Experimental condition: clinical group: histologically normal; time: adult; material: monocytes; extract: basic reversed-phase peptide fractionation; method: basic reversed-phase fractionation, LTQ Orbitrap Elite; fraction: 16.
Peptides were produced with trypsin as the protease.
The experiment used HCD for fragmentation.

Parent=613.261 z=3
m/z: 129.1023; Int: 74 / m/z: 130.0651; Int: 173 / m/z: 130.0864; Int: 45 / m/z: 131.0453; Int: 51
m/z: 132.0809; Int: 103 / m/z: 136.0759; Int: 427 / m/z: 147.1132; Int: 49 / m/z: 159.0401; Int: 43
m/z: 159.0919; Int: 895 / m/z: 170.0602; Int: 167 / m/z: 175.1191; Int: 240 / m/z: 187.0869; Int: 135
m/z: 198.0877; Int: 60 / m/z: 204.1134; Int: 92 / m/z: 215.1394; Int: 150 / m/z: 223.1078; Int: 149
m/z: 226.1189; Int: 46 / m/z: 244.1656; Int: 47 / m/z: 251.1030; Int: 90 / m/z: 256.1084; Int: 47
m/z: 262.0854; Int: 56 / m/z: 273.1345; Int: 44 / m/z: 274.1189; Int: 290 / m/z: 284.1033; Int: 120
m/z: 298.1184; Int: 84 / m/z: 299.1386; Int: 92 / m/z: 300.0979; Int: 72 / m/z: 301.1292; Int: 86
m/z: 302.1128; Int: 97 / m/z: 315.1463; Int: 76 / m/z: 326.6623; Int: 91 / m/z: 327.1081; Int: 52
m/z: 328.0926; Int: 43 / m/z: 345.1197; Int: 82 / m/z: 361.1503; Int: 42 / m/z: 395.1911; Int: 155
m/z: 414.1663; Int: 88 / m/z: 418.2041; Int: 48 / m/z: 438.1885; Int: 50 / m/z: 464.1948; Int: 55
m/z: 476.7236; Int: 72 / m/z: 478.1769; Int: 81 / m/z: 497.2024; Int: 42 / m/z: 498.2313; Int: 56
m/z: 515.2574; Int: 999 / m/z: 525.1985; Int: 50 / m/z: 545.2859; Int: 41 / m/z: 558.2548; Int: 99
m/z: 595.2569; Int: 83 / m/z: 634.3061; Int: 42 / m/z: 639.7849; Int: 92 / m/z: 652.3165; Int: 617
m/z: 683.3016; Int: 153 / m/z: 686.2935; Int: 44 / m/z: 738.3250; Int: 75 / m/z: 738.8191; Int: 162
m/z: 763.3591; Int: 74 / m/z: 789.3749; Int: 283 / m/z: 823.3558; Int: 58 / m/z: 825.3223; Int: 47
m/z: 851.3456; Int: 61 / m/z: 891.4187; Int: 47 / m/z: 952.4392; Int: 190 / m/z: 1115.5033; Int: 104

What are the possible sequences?
[Carbamyl]-DWQSYYYHHPQDR
Match probability: 0.99

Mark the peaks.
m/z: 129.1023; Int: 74 ? / m/z: 130.0651; Int: 173 ? / m/z: 130.0864; Int: 45 ? / m/z: 131.0453; Int: 51 a1
m/z: 132.0809; Int: 103 ? / m/z: 136.0759; Int: 427 immonium Y / m/z: 147.1132; Int: 49 ? / m/z: 159.0401; Int: 43 b1
m/z: 159.0919; Int: 895 immonium W / m/z: 170.0602; Int: 167 ? / m/z: 175.1191; Int: 240 y1 / m/z: 187.0869; Int: 135 ?
m/z: 198.0877; Int: 60 ? / m/z: 204.1134; Int: 92 ? / m/z: 215.1394; Int: 150 ? / m/z: 223.1078; Int: 149 int SY-28
m/z: 226.1189; Int: 46 int PQ / m/z: 244.1656; Int: 47 ? / m/z: 251.1030; Int: 90 int SY / m/z: 256.1084; Int: 47 ?
m/z: 262.0854; Int: 56 ? / m/z: 273.1345; Int: 44 int YH-28 / m/z: 274.1189; Int: 290 ? / m/z: 284.1033; Int: 120 ?
m/z: 298.1184; Int: 84 ? / m/z: 299.1386; Int: 92 ? / m/z: 300.0979; Int: 72 ? / m/z: 301.1292; Int: 86 int YH
m/z: 302.1128; Int: 97 ? / m/z: 315.1463; Int: 76 int WQ / m/z: 326.6623; Int: 91 y5(2+) / m/z: 327.1081; Int: 52 b2-18
m/z: 328.0926; Int: 43 ? / m/z: 345.1197; Int: 82 b2 / m/z: 361.1503; Int: 42 ? / m/z: 395.1911; Int: 155 y6(2+)
m/z: 414.1663; Int: 88 int SYY / m/z: 418.2041; Int: 48 y3 / m/z: 438.1885; Int: 50 int YHH / m/z: 464.1948; Int: 55 int YYH
m/z: 476.7236; Int: 72 y7(2+) / m/z: 478.1769; Int: 81 ? / m/z: 497.2024; Int: 42 ? / m/z: 498.2313; Int: 56 y4-17
m/z: 515.2574; Int: 999 y4 / m/z: 525.1985; Int: 50 ? / m/z: 545.2859; Int: 41 ? / m/z: 558.2548; Int: 99 y8(2+)
m/z: 595.2569; Int: 83 ? / m/z: 634.3061; Int: 42 y5-18 / m/z: 639.7849; Int: 92 y9(2+) / m/z: 652.3165; Int: 617 y5
m/z: 683.3016; Int: 153 y10(2+) / m/z: 686.2935; Int: 44 ? / m/z: 738.3250; Int: 75 y11-18(2+) / m/z: 738.8191; Int: 162 y11-17(2+)
m/z: 763.3591; Int: 74 ? / m/z: 789.3749; Int: 283 y6 / m/z: 823.3558; Int: 58 ? / m/z: 825.3223; Int: 47 ?
m/z: 851.3456; Int: 61 ? / m/z: 891.4187; Int: 47 ? / m/z: 952.4392; Int: 190 y7 / m/z: 1115.5033; Int: 104 y8

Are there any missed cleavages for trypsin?
No site was missed.

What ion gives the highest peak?
The signal at m/z 515.2574 is annotated y4: the last 4 residues (PQDR), charge 1+.

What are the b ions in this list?
b1 and b2.